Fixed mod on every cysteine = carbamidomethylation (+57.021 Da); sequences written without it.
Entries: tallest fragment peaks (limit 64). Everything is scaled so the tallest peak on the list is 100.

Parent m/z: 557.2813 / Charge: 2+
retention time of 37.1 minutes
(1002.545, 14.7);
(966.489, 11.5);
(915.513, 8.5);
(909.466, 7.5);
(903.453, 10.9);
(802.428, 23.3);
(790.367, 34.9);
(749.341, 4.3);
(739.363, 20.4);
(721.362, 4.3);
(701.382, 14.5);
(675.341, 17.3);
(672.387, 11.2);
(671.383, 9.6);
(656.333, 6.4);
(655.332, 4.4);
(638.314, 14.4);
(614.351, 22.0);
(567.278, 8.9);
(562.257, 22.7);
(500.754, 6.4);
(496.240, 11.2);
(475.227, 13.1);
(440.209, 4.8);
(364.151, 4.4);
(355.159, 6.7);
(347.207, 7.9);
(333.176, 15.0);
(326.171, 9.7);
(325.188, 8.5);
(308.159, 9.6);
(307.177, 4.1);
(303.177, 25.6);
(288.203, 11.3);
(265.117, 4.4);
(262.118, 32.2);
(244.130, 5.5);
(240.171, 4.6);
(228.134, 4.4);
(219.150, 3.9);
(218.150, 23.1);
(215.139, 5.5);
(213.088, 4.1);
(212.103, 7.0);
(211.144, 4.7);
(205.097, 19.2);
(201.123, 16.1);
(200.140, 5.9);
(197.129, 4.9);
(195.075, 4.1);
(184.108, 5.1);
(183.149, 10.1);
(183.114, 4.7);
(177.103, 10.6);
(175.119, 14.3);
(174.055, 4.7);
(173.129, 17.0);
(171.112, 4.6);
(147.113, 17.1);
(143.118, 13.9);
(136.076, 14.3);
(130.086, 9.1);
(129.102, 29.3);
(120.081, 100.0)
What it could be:
1) FGGLTAAYN[Deamidated]AK - confident, 99%
PTMs: deamidation on N9; Monoisotopic mass: 1112.5502 Da; Precursor mass error: -2.0 ppm; Residues whose order the peaks leave open: none
Assigned peaks:
| m/z | ion |
|---|---|
| 147.113 | y1 +K |
| 218.150 | y2 +A |
| 333.176 | y3 +N[Deamidated] |
| 496.240 | y4 +Y |
| 567.278 | y5 +A |
| 638.314 | y6 +A |
| 739.363 | y7 +T |
| 909.466 | y9 +GL |
| 966.489 | y10 +G |
| 205.097 | b2 +FG |
| 262.118 | b3 +G |
| 129.102 | y1-H2O |
| 130.086 | y1-NH3 |
| 200.140 | y2-H2O |
| 201.123 | y2-NH3 |
| 177.103 | a2 |
| 143.118 | int. GL-CO |
| 171.112 | int. GL |
| 197.129 | int. LT-H2O |
| 215.139 | int. LT |
| 228.134 | int. GGL |
| 244.130 | int. TAA |
| 120.081 | immonium F |
| 136.076 | immonium Y |

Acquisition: Sample conditions: organism: Metallosphaera javensis; material: whole cells; treatment: none (host monoculture). The digest was prepared with trypsin. The measurements used Orbitrap Exploris 480 as the mass spectrometer and HCD for fragmentation.